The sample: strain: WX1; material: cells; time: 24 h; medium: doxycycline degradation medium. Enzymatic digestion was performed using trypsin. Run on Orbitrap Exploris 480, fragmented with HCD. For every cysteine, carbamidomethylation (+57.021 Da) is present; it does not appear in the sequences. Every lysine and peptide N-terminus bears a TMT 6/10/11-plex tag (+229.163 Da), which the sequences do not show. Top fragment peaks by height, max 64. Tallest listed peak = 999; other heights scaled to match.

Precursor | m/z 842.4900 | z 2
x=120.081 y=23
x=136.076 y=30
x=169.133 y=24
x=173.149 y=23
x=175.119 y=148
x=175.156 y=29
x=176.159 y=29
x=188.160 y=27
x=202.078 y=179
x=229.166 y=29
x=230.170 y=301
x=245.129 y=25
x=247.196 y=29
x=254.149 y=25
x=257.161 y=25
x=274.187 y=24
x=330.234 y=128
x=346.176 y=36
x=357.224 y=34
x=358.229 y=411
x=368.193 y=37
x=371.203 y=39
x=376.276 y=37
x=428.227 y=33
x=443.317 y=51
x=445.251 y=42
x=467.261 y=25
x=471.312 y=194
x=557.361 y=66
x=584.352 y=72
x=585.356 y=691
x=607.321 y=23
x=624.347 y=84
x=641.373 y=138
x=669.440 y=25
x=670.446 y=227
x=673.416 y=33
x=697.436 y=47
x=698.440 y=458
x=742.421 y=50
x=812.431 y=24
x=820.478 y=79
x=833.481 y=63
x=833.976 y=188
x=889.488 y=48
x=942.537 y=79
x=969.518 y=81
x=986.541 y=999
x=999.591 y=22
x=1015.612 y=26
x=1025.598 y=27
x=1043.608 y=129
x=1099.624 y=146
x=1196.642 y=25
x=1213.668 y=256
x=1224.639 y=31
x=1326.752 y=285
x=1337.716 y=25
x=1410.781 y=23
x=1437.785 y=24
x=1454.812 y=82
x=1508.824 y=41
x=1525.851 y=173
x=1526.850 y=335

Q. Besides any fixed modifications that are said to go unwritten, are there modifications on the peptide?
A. No, none to report.

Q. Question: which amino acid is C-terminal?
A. Arginine, symbol R.

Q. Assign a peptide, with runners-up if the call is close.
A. QLNIPFTPVGNVR, probability 0.99

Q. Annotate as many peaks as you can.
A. 986.541 -> y9+; 585.356 -> b3+; 698.440 -> b4+; 358.229 -> b1+; 230.170 -> intact tag; 1326.752 -> y12+; 1213.668 -> y11+; 670.446 -> a4+; 471.312 -> b2+; 833.976 -> parent-NH3++; 175.119 -> y1+; 1099.624 -> y10+; 641.373 -> y6+; 1043.608 -> b7+; 330.234 -> a1+; 624.347 -> y6-NH3+; 969.518 -> y9-NH3+; 557.361 -> a3+; 833.481 -> parent-H2O++; 443.317 -> a2+; 742.421 -> y7+; 889.488 -> y8+; 445.251 -> y4+; 371.203 -> y3-NH3+; 368.193 -> PVGN internal; 346.176 -> PFT internal; 428.227 -> y4-NH3+; 1025.598 -> b7-H2O+; 1015.612 -> a7+; 467.261 -> PVGNV internal; 1196.642 -> y11-NH3+; 245.129 -> PF internal; 257.161 -> y2-NH3+; 254.149 -> PVG internal; 274.187 -> y2+; 120.081 -> F immonium; 1410.781 -> b11+